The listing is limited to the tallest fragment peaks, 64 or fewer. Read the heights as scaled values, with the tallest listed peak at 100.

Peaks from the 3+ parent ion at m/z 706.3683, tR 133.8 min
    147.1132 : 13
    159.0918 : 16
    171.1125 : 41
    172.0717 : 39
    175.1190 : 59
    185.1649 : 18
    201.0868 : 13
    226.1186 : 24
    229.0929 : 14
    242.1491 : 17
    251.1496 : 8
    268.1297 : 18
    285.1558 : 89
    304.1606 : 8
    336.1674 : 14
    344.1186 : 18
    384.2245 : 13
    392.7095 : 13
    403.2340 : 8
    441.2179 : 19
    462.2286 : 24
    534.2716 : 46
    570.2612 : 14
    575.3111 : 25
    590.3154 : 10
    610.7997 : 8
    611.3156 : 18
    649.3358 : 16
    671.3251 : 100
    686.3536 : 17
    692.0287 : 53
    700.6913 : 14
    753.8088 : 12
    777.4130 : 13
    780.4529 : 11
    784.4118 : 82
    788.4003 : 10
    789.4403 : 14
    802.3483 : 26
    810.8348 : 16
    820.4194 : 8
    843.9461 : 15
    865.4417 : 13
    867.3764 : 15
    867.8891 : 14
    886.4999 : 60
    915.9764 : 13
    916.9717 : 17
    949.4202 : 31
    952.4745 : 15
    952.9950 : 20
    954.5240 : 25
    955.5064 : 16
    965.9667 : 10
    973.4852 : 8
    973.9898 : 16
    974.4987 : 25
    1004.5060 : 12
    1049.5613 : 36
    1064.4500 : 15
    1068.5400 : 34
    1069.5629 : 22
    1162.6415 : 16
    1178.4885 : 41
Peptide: [Carbamyl]-KDKELYTQNGILHMLDR - secure
PTMs: carbamylation on the N-terminus | Formula: C91H149N27O29S | Theoretical neutral mass: 2116.0735 Da | Mass error: +4.5 ppm | Source protein: RNA polymerase II subunit A C-terminal domain phosphatase SSU72 (SSU72, Q9NP77) | Residues: 71-87 | Taxon: Homo sapiens | Order not fixed by the main ion series: K3-Y6, T7-N9, L15-D16
Fragment assignments: 671.3251 y5, 285.1558 int NGI, 784.4118 y6, 175.1190 y1, 534.2716 y4, 954.5240 y8, 974.4987 y16++ 2nd isotope, 973.9898 y16++ isotope, 649.3358 y11++, 700.6913 precursor-NH3+++, 336.1674 y5++, 392.7095 y6++, 915.9764 y15++, 403.2340 y3, 610.7997 b10++, 973.4852 y16++, 820.4194 b6

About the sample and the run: Species: Homo sapiens. The protease used was trypsin. The data were collected using HCD fragmentation.